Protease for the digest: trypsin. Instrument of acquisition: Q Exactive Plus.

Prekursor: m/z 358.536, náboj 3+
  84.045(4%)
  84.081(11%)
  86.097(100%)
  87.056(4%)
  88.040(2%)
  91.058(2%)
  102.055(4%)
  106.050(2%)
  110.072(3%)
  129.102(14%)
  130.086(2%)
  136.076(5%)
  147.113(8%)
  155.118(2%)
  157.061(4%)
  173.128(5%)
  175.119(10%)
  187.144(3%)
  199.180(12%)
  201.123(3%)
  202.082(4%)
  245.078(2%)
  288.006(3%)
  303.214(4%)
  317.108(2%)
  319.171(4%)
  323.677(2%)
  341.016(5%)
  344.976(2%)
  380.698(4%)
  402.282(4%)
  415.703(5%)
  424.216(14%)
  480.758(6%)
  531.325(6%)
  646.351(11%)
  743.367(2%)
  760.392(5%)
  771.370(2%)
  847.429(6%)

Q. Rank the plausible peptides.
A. {"ILSNDEVKR": "firm"}

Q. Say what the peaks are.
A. imm. E-H2O at 84.05; imm. K-NH3 at 84.08; imm. L/I at 86.10; imm. N at 87.06; imm. D at 88.04; imm. E at 102.06; internal-LS-CO at 173.13; y1 at 175.12; a2 at 199.18; internal-LS at 201.12; internal-SN at 202.08; internal-DE at 245.08; y2 at 303.21; internal-SND at 317.11; y5 2+ at 323.68; y6 2+ at 380.70; y3 at 402.28; y7-NH3 2+ at 415.70; y7 2+ at 424.22; y8 2+ at 480.76; y4 at 531.33; y5 at 646.35; y6-NH3 at 743.37; y6 at 760.39; y7 at 847.43

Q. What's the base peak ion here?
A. The identity of the m/z 86.097 peak is imm. L/I: the immonium ion of leucine or isoleucine.

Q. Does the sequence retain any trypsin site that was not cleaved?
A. Missed after K8; count 1.

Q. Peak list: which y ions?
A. y1, y2, y3, y4, y5, y6, y7 and y8.

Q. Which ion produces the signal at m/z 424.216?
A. The peak at m/z 424.216 is the ion y7 2+, which here means the last 7 residues (SNDEVKR), charge 2+.